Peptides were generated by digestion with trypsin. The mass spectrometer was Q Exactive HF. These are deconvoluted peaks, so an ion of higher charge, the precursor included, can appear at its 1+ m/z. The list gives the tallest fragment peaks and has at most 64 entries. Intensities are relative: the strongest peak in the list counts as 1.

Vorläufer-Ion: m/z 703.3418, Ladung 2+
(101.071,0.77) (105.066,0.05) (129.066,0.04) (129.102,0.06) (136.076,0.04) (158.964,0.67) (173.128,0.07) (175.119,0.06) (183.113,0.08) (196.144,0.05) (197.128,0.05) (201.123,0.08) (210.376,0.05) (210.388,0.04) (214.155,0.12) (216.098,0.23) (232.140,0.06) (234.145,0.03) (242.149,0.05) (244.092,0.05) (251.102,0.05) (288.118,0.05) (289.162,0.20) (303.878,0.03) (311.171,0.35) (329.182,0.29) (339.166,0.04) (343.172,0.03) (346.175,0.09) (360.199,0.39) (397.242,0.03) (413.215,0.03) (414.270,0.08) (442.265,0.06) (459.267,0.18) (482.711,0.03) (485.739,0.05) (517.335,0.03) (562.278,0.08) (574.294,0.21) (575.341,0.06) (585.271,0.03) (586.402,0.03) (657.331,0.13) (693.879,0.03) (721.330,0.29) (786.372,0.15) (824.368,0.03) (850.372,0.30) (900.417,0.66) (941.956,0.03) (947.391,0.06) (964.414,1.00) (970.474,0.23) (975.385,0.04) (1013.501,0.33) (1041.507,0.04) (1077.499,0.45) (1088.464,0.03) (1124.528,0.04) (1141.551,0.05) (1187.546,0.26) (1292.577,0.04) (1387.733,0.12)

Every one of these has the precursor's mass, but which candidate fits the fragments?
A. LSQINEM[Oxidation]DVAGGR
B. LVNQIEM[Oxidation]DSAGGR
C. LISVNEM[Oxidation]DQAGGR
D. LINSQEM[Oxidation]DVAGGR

A, peptide LSQINEM[Oxidation]DVAGGR.

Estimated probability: 0.99
Annotation: 101.071 imm(Q), 129.066 internal AG, 173.128 a2, 175.119 y1, 183.113 b2-H2O, 201.123 b2, 214.155 internal QI-CO, 216.098 internal SQ, 232.140 y2, 242.149 internal QI, 244.092 internal NE, 289.162 y3, 311.171 b3-H2O, 329.182 b3, 343.172 y4-NH3, 360.199 y4, 414.270 a4, 442.265 b4, 459.267 y5, 482.711 y9++, 574.294 y6, 657.331 y7-CH4SO, 721.330 y7, 786.372 y8-CH4SO, 850.372 y8, 900.417 y9-CH4SO, 947.391 y9-NH3, 964.414 y9, 1013.501 y10-CH4SO, 1077.499 y10, 1141.551 y11-CH4SO, 1187.546 y11-H2O, 1292.577 y12